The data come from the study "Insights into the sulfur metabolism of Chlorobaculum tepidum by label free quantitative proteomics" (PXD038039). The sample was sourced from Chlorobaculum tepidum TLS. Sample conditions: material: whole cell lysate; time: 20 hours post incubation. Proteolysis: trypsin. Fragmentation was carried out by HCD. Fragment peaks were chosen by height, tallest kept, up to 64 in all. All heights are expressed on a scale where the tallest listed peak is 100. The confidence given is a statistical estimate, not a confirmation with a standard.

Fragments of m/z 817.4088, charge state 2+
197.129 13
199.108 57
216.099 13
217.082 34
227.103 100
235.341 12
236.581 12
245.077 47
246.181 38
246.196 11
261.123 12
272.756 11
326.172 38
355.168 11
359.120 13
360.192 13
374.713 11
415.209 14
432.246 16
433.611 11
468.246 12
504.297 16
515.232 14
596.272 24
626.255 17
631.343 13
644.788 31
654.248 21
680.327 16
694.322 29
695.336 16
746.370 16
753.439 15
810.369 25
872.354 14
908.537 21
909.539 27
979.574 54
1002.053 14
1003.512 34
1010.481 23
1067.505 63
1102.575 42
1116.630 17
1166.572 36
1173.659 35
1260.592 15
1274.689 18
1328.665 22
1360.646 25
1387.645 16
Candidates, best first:
1. AAVPEVGSIDVNM(ox)TSK 90%
Modifications: oxidation on M13 | Molecular formula: C68H116N18O26S | Calculated monoisotopic mass: 1632.8029 Da | Error: +0.1 ppm | Matched intensity: 27% | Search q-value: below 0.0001 | Protein's organism: Chlorobaculum tepidum | Precursor neutral mass: 1632.803 Da
Assigned peaks: y10 (1067.505), y11-CH4SO (1102.575), y11 (1166.572), y10-CH4SO (1003.512), y7 (810.369), y5 (596.272), y9 (1010.481), y13-CH4SO (1328.665), y6 (695.336), y14^2 (746.370), y6-CH4SO (631.343), b5 (468.246)